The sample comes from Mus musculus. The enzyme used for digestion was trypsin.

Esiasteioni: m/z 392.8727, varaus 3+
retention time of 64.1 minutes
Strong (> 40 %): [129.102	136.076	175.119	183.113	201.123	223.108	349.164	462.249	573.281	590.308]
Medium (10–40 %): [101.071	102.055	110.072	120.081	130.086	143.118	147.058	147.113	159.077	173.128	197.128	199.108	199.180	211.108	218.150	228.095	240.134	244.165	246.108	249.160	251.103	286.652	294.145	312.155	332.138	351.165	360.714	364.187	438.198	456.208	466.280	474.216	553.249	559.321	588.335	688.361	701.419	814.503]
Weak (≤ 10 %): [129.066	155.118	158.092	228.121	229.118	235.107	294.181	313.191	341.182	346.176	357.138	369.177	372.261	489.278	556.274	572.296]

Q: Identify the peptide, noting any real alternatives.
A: EVTGSIQLC(+71.04)R, probability 0.90

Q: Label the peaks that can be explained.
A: y3 462.249, y1 175.119, y4 590.308, y4-NH3 573.281, y2 349.164, a2 201.123, Imm-Q 101.071, b3-H2O 312.155, b5-H2O 456.208, y2-NH3 332.138, int. TGS 246.108, b2-H2O 211.108, a1 102.055, b5 474.216, y4-H2O 572.296, y1-NH3 158.092, b2 229.118, b4-H2O 369.177

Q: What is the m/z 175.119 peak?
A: The annotation at m/z 175.119 is y1, which stands for the last residue (R), charge 1+.

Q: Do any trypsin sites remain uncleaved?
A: Zero missed sites.

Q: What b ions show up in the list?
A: b2 and b5.